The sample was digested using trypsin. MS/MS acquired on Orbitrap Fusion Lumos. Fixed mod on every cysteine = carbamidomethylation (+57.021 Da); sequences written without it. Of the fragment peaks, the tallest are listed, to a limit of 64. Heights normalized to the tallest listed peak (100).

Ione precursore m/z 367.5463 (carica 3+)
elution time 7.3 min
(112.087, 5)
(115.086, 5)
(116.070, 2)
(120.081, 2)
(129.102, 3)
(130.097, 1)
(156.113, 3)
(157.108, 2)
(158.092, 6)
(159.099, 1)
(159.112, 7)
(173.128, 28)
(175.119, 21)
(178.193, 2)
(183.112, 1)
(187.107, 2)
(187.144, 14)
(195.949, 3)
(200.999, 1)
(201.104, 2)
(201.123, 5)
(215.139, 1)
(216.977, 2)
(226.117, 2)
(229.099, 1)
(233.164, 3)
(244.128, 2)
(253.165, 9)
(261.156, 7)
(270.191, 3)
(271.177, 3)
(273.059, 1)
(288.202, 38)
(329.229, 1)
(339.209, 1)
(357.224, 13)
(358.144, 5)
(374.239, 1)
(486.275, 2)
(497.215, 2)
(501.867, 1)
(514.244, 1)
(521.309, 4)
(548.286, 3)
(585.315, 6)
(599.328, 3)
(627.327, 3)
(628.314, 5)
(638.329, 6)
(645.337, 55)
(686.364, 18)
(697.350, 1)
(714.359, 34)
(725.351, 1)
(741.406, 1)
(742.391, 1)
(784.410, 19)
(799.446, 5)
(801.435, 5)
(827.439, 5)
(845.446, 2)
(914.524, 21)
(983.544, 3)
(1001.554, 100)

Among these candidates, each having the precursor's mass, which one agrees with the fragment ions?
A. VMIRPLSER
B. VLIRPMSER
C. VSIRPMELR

C

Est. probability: 99%
Fragment assignments: 112.087: Imm-R-17; 157.108: y(1)-18; 158.092: y(1)-17; 159.112: a(2); 173.128: internal SI-28; 175.119: y(1); 183.112: internal SI-18; 187.107: b(2); 201.104: internal PM-28; 201.123: internal SI; 229.099: internal PM; 270.191: y(2)-18; 271.177: y(2)-17; 288.202: y(2); 357.224: internal SIR; 358.144: internal PME; 514.244: internal RPME; 548.286: y(4); 627.327: y(5)-18; 628.314: y(5)-17; 645.337: y(5); 784.410: y(6)-17; 801.435: y(6); 914.524: y(7); 983.544: y(8)-18; 1001.554: y(8)